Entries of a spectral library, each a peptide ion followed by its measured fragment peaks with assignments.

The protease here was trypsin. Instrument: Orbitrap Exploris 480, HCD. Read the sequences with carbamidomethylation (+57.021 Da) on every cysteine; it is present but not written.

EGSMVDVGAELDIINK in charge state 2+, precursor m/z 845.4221
[972.536, 100] (y9)
[1186.632, 69] (y11)
[311.135, 57]
[274.104, 53] (b3)
[387.133, 42] (b4-H2O)
[261.156, 40] (y2)
[256.093, 36] (b3-H2O)
[129.102, 36] (y1-H2O)
[374.240, 32] (y3)
[1071.603, 30] (y10)
[136.076, 27]
[599.303, 26]
[945.504, 25]
[1285.700, 24] (y12)
[487.324, 24] (y4)
[700.312, 21]
[147.113, 20] (y1)
[486.209, 20]
[216.098, 19]
[120.081, 18]
[602.350, 18] (y5)
[458.206, 18]
[405.144, 18] (b4)
[601.227, 17] (b6-H2O)
[329.145, 17]
[813.398, 17]
[915.515, 17] (y8)
[715.435, 16] (y6)
[110.071, 14]
[346.143, 13] (internal MVD)
[476.217, 13] (a5)
[699.423, 12]
[585.284, 12]
[229.118, 12] (internal LD)
[328.150, 12]
[219.080, 12] (internal SM)
[619.239, 12] (b6)
[130.086, 12] (y1-NH3)
[293.126, 12]
[159.092, 11]
[199.180, 11] (internal II-CO)
[712.388, 10]
[377.149, 10] (a4)
[201.123, 10] (internal LD-CO)
[928.494, 10]
[175.119, 9]
[187.071, 9] (b2)
[238.082, 9]
[258.091, 9]
[279.098, 9]
[227.176, 8] (internal II)
[244.129, 8] (y2-NH3)
[251.103, 8]
[504.211, 8] (b5)
[226.119, 8]
[358.160, 8] (internal ELD)
[799.383, 8]
[228.134, 8] (internal IN)
[258.109, 8] (internal GAE)
[169.061, 8] (b2-H2O)
[203.121, 8]
[342.202, 7] (internal LDI)
[191.085, 7] (internal SM-CO)
[1041.575, 7]
Match confidence: 99%

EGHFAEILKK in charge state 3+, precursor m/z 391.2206
[129.102, 100] (y1-H2O)
[120.081, 55] (imm. F)
[524.225, 35] (b5-H2O)
[147.113, 33] (y1)
[388.292, 27] (y3)
[110.071, 27] (imm. H)
[504.293, 26]
[186.124, 26]
[453.188, 25] (b4-H2O)
[653.268, 24] (b6-H2O)
[306.120, 22] (b3-H2O)
[130.086, 21] (y1-NH3)
[275.208, 21] (y2)
[136.076, 20]
[175.119, 18]
[400.230, 16]
[398.246, 16]
[698.431, 14]
[242.187, 14]
[568.291, 13]
[425.193, 13]
[248.619, 11]
[143.118, 10]
[185.165, 10]
[689.394, 9]
[501.375, 9] (y4)
[169.097, 9]
[149.023, 8]
[542.235, 8] (b5)
[324.130, 8] (b3)
[513.315, 7]
[141.102, 7]
[195.088, 7]
[671.276, 7] (b6)
[460.287, 7]
[551.302, 7]
[452.233, 7]
[201.123, 6]
[130.050, 6]
[265.834, 6]
[260.197, 6]
[788.460, 6]
[244.166, 6]
[421.223, 6]
[357.225, 6]
[197.129, 5]
[165.102, 5]
[171.113, 5]
[278.125, 5]
[373.208, 5]
[257.197, 5] (y2-H2O)
[385.218, 5] (precursor-H2O^3)
[199.181, 5]
[183.113, 5]
[396.260, 5]
[207.113, 4]
[557.296, 4]
[279.125, 4]
[585.363, 4]
[640.331, 4]
[501.305, 4]
[129.066, 4]
[334.157, 4]
[612.406, 4] (y5-H2O)
Match confidence: 99%

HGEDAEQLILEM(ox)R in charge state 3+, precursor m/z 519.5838
[136.076, 100]
[120.081, 69]
[735.397, 69]
[129.102, 61]
[547.335, 60]
[673.388, 56]
[772.456, 50]
[767.295, 47] (b7)
[237.124, 42]
[110.071, 41] (imm. H)
[500.283, 40] (y4-CH4SO)
[564.281, 37] (y4)
[510.194, 36] (b5)
[639.237, 35] (b6)
[113.071, 35]
[192.102, 34]
[711.353, 33]
[613.367, 32] (y5-CH4SO)
[147.113, 30]
[848.481, 29]
[742.412, 29]
[763.420, 28]
[161.074, 28]
[175.119, 27] (y1)
[214.086, 27]
[247.108, 26]
[390.198, 26]
[189.069, 24]
[677.365, 24] (y5)
[185.165, 22]
[265.119, 22]
[247.144, 21]
[514.299, 21]
[356.181, 20]
[130.086, 20]
[880.380, 19] (b8)
[204.134, 19]
[503.282, 18]
[492.267, 18]
[173.128, 17]
[826.378, 15]
[726.451, 15] (y6-CH4SO)
[873.505, 15]
[451.197, 15] (y3)
[439.158, 14] (b4)
[219.149, 13]
[319.161, 13]
[148.076, 13]
[201.123, 12]
[607.303, 12]
[577.320, 12]
[260.197, 12]
[387.199, 12] (y3-CH4SO)
[258.159, 12]
[761.350, 11]
[199.181, 11]
[580.254, 11]
[413.694, 11]
[129.066, 11]
[629.278, 10]
[186.124, 10]
[643.342, 10]
[294.183, 10]
[143.118, 10]
Match confidence: 99%